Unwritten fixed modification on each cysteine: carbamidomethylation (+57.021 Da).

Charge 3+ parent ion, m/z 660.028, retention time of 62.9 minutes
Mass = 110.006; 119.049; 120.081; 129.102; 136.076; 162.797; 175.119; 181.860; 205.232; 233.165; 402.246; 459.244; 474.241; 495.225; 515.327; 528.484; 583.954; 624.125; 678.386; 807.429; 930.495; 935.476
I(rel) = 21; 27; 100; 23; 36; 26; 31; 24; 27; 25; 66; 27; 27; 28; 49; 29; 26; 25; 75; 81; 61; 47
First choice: LPDKTVEFLQEYIINR (90%)
Modifications: none
Chemical formula: C91H144N22O27
Monoisotopic mass: 1977.0571 Da
Intensity explained: 65%
Protein match: A-kinase anchor protein 8 (Akap8, Q9DBR0)
Order not shown by the fragments: L1-F8, I14-N15
Peak assignments: immonium F at 120.08 | immonium Y at 136.08 | y1 at 175.12 | y3 at 402.25 | y7-H2O²⁺ at 459.24 | y4 at 515.33 | y5 at 678.39 | y6 at 807.43 | b8 at 930.50 | y7 at 935.48

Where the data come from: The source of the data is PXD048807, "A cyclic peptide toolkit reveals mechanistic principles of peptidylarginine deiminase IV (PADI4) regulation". The sample analysed here came from Mus musculus. Experimental condition: strain: E14 mouse embryonic stem cells; material: cell lysate; genotype: stable expression of human PADI4; extract: cyclic peptide pull-down. The protease here was trypsin. Spectra were recorded on Q Exactive using HCD fragmentation.